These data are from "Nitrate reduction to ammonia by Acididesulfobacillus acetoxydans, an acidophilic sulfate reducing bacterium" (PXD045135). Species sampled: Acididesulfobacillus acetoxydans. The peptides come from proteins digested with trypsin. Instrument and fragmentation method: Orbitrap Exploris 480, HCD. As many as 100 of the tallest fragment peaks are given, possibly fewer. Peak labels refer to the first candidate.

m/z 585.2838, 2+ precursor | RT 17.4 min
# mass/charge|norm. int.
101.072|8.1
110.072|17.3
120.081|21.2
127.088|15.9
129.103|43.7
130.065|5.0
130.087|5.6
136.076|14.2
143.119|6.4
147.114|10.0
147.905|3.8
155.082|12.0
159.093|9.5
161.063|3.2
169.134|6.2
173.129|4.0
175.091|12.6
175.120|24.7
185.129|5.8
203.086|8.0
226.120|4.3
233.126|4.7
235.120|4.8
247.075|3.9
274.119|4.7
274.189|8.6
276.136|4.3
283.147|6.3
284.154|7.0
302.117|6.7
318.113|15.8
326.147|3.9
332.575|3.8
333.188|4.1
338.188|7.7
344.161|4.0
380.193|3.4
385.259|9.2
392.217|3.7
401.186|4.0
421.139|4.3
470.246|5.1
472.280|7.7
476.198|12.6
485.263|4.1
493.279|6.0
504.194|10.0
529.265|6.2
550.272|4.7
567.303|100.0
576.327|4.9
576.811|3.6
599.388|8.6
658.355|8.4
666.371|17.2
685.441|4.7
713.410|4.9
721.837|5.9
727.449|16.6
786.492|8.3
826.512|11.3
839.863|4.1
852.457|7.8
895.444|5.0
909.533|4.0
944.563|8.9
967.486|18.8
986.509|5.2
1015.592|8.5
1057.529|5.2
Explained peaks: 175.120 [y1+]; 333.188 [y3+]; 470.246 [y4+]; 567.303 [y5+]; 284.154 [y5++]; 666.371 [y6+]; 852.457 [y7+]; 967.486 [y8+]; 203.086 [b2+]; 318.113 [b3+]; 504.194 [b4+]; 550.272 [y5-NH3+]; 175.091 [a2+]; 476.198 [a4+]; 401.186 [internal-DWV]; 110.072 [immonium H]; 159.093 [immonium W]
Proposed sequence: AMDWVPHSAR (0.99)
Theoretical neutral mass: 1168.5448 Da
Bonds covered: 7 of 9
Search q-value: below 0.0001
From protein: DNA-directed RNA polymerase (DEACI_0248, A0A8S0XCY8)
Organism: Acididesulfobacillus acetoxydans
Neutral mass: 1168.553 Da
Residues the ladder does not order: A1-M2, S8-A9